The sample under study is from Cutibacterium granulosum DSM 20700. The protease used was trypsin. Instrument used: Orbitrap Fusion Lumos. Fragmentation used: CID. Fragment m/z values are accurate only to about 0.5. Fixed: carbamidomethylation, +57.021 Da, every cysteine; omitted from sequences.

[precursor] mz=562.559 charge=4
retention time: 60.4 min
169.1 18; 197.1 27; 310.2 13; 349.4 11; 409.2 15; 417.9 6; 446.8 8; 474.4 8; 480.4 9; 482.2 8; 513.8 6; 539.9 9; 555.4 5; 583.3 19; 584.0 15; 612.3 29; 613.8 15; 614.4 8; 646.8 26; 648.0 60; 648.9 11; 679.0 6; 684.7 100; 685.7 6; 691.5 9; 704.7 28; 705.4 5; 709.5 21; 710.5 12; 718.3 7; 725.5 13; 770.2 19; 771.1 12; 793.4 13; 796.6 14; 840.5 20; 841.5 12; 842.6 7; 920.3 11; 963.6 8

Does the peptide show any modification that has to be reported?
Negative.

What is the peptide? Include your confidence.
PVIVATQMLESMIHAPRPTR
Certainty: very high
Also possible: none

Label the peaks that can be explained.
a2 at 169.1; b2 at 197.1; b3 at 310.2; y6 2+ at 349.4; b4 at 409.2; y7 2+ at 417.9; y8 2+ at 474.4; b5 at 480.4; y13 3+ at 513.8; y9 2+ at 539.9; y10 2+ at 583.3; y16 3+ at 613.8; y17 3+ at 646.8; y11 2+ at 648.0; y18 3+ at 684.7; b7-H2O at 691.5; y12 2+ at 704.7; b7 at 709.5; b7 isotope at 710.5; y13 2+ at 770.2; b8 at 840.5; b8 isotope at 841.5; y16 2+ at 920.3

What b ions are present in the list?
b2, b3, b4, b5, b7 and b8.

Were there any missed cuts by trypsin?
No.